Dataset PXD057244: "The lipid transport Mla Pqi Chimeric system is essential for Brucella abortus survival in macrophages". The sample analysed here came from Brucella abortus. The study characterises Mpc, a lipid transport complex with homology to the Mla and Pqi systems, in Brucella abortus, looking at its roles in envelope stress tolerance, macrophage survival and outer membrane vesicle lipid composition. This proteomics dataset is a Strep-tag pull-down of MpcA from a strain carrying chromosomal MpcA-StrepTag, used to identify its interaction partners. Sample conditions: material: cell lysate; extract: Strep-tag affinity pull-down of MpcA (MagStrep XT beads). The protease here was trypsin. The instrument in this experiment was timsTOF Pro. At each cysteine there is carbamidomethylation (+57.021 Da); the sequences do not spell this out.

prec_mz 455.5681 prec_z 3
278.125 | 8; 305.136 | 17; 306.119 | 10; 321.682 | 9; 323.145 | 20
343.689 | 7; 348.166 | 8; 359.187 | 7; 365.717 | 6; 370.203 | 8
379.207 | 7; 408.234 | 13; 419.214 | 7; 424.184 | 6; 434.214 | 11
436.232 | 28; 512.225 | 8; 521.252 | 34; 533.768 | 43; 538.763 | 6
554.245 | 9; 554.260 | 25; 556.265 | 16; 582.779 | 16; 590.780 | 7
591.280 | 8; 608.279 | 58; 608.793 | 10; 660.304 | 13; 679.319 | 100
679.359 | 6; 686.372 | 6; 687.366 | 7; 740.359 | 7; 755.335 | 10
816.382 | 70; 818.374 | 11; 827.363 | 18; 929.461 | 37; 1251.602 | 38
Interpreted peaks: 434.214 = y3, 521.252 = y4, 608.279 = y5, 679.319 = y6, 816.382 = y7, 929.461 = y8, 533.768 = y9^2, 590.780 = y10^2, 1251.602 = y11, 436.232 = b4, 686.372 = b6, 343.689 = b6^2, 379.207 = b7^2, 370.203 = b7-H2O^2, 408.234 = a4, 323.145 = internal-ANH, 591.280 = y10^2 M+1
Leading candidate: LANHIHASSQMR
How sure: 99%
Molecular formula: C56H93N21O17S; Calculated monoisotopic mass: 1363.6779 Da; Explained intensity: 67%; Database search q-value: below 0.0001; From protein: L-threonine aldolase (BruAb2_0052, Q57A31); Order not fixed by the main ion series: Q10-R12